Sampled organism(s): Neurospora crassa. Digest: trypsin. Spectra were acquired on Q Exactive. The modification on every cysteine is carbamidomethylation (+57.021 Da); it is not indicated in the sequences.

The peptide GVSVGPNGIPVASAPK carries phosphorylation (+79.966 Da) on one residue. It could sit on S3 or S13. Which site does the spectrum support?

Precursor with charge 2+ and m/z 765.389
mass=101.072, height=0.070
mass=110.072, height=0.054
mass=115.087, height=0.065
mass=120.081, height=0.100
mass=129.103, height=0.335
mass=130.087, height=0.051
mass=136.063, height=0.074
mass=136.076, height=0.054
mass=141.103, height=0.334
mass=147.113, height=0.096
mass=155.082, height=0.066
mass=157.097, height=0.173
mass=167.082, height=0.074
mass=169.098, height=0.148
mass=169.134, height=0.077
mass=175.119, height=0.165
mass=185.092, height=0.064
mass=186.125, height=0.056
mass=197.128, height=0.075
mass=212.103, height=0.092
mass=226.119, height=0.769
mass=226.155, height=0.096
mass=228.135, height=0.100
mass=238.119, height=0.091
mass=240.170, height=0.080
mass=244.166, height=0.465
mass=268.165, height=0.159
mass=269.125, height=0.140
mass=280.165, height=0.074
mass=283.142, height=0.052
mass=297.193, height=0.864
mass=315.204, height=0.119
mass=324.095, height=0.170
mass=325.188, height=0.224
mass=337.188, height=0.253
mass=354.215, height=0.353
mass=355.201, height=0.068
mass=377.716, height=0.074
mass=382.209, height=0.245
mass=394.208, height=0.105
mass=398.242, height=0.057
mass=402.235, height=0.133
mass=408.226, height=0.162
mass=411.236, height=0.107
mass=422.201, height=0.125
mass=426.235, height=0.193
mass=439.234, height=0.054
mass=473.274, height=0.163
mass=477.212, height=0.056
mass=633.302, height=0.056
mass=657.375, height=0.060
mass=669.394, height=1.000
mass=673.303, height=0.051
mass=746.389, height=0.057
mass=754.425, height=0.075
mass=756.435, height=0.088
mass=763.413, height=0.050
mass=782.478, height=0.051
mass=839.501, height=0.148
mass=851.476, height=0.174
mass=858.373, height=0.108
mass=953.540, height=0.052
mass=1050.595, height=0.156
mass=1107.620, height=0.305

The position is S3, as in GVS[+79.9663]VGPNGIPVASAPK. The modification must be on S3, not on S13, to fit b3 at 324.095, y7 at 669.394 and y12 at 1107.620.

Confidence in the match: almost certain, 99%
Peak labels: 129.103 (a2); 130.087 (y1-NH3); 141.103 (internal-AP-CO); 147.113 (y1); 155.082 (internal-GP); 157.097 (b2); 169.098 (internal-AP); 169.134 (internal-PV-CO); 197.128 (internal-PV); 212.103 (internal-PN); 226.119 (b3-H3PO4); 226.155 (y2-H2O); 244.166 (y2); 268.165 (internal-GIP); 269.125 (internal-GPN); 297.193 (y3-H2O); 315.204 (y3); 324.095 (b3); 325.188 (b4-H3PO4); 355.201 (internal-PVAS); 382.209 (b5-H3PO4); 402.235 (y4); 426.235 (internal-PVASA); 473.274 (y5); 669.394 (y7); 763.413 (b9-H3PO4); 782.478 (y8); 839.501 (y9); 953.540 (y10); 1050.595 (y11); 1107.620 (y12)